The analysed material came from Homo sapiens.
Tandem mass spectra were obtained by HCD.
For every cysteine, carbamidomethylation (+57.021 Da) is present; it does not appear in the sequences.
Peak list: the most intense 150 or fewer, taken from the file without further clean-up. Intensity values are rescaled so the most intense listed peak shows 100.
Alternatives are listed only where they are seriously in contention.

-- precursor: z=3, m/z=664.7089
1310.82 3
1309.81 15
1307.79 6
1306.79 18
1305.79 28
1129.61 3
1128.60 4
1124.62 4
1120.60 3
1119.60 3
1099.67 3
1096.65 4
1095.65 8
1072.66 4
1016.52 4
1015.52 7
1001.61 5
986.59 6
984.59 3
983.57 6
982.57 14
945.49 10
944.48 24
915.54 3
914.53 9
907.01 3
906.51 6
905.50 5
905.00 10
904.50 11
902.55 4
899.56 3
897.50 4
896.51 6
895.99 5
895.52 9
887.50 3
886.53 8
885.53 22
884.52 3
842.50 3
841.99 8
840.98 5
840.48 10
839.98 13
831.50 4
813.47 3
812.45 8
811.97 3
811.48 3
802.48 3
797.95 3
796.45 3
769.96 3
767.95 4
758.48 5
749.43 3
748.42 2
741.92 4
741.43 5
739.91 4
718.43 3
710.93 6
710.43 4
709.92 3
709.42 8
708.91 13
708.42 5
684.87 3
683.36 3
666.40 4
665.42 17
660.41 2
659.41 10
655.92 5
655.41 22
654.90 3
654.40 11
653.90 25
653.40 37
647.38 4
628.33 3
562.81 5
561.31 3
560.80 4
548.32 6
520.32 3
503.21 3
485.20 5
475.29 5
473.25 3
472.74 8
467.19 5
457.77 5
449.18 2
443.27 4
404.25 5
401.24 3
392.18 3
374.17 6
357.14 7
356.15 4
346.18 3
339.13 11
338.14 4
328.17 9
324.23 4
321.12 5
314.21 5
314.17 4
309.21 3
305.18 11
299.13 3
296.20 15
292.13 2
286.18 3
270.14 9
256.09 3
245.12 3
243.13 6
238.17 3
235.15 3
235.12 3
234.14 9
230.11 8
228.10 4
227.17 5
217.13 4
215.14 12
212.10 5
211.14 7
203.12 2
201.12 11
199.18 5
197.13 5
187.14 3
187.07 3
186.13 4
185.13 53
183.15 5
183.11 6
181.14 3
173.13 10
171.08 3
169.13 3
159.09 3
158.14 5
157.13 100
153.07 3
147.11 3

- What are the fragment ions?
  147.11 is y1; 234.14 is y2; 305.18 is y3; 404.25 is y4; 475.29 is y5; 659.41 is y7; 758.48 is y8; 982.57 is y10; 1095.65 is y11; 548.32 is y11^2; 1305.79 is y13; 653.40 is y13^2; 767.95 is y15^2; 839.98 is y17^2; 904.50 is y18^2; 185.13 is b2; 314.17 is b3; 708.42 is y14-18^2; 708.91 is y14-17^2; 157.13 is a2; 286.18 is a3; 173.13 is LS-28 internal; 183.11 is LS-18 internal; 183.15 is PL-28 internal; 187.07 is EG internal; 199.18 is LL-28 internal; 201.12 is LS internal; 211.14 is PL internal; 212.10 is TQ-18 internal; 215.14 is LE-28 internal; 227.17 is LL internal; 230.11 is TQ internal; 243.13 is LE internal; 296.20 is LLS-18 internal; 314.21 is LLS internal; 324.23 is PLL internal; 374.17 is GSTQ internal; 647.38 is PLLSHV internal; 158.14 is a2 isotope; 186.13 is b2 isotope; 235.15 is y2 isotope; 653.90 is y13^2 isotope; 654.40 is y13^2 2nd isotope; 654.90 is y13^2 3rd isotope; 709.42 is y14-17^2 isotope; 709.92 is y14-17^2 2nd isotope; 840.48 is y17^2 isotope; 840.98 is y17^2 2nd isotope; 905.00 is y18^2 isotope; 905.50 is y18^2 2nd isotope; 983.57 is y10 isotope; 1096.65 is y11 isotope; 1306.79 is y13 isotope; 1307.79 is y13 2nd isotope

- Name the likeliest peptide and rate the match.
  ALEGSTQPLLSHVALAVASK
Confidence: 99%

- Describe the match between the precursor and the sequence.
  The theoretical value, m/z 664.7090, yields a relative error of -0.1 ppm.